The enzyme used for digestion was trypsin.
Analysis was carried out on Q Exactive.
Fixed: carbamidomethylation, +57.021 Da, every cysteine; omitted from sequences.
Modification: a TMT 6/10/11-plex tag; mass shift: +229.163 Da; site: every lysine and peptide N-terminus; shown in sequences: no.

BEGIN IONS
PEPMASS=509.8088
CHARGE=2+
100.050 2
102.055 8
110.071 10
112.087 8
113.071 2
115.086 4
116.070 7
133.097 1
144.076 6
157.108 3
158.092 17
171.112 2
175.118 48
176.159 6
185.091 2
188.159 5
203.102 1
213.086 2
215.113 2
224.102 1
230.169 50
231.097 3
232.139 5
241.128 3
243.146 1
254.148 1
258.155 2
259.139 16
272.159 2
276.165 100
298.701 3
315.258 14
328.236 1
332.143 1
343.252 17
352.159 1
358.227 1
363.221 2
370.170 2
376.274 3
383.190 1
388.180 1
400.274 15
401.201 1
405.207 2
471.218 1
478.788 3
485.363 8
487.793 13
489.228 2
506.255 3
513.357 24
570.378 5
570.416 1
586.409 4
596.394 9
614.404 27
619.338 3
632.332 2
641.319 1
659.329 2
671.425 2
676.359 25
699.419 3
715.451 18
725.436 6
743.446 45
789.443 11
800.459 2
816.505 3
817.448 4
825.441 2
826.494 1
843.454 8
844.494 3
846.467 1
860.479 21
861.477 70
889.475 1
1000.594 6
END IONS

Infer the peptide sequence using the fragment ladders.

The neutral mass is 1017.603 Da for the 2+ precursor at m/z 509.8088.

y series, C-terminal residue first, counted from water plus a proton (19.018):
y1 175.118: +156.100 = R
y2 276.165: +101.047 = T
y3 405.207: +129.042 = E
y4 506.255: +101.048 = T
y5 619.338: +113.083 = L/I
y6 676.359: +57.021 = G
Whole peptide (MH+) minus the last y ion: 342.25 = L/I with the terminal +229.16

b ladder, read from the N-terminal end, beginning with a proton (1.007):
b1 343.252: +342.245 = L/I with the terminal +229.16
b2 400.274: +57.022 = G
b3 513.357: +113.083 = L/I
b4 614.404: +101.047 = T
b5 743.446: +129.042 = E
b6 844.494: +101.048 = T
Mass difference, last b ion to MH+ minus H2O: 156.11 = R

With a calculated mass of 1017.602 Da, IGLTETR is the matched peptide. These steps cannot tell L from I.

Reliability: 99%
Peaks accounted for: 276.165 [y2], 230.169 [intact tag], 175.118 [y1], 743.446 [b5], 614.404 [b4], 676.359 [y6], 513.357 [b3], 715.451 [a5], 158.092 [y1-NH3], 343.252 [b1], 259.139 [y2-NH3], 400.274 [b2], 315.258 [a1], 596.394 [b4-H2O], 112.087 [Imm-R-NH3], 102.055 [Imm-E], 485.363 [a3], 725.436 [b5-H2O], 586.409 [a4], 844.494 [b6], 157.108 [y1-H2O], 506.255 [y4], 231.097 [internal TE], 619.338 [y5], 659.329 [y6-NH3], 213.086 [internal TE-H2O], 171.112 [internal GL], 405.207 [y3], 489.228 [y4-NH3], 258.155 [y2-H2O], 272.159 [internal GLT], 254.148 [internal GLT-H2O], 203.102 [internal TE-CO], 388.180 [y3-NH3], 401.201 [internal GLTE], 332.143 [internal TET]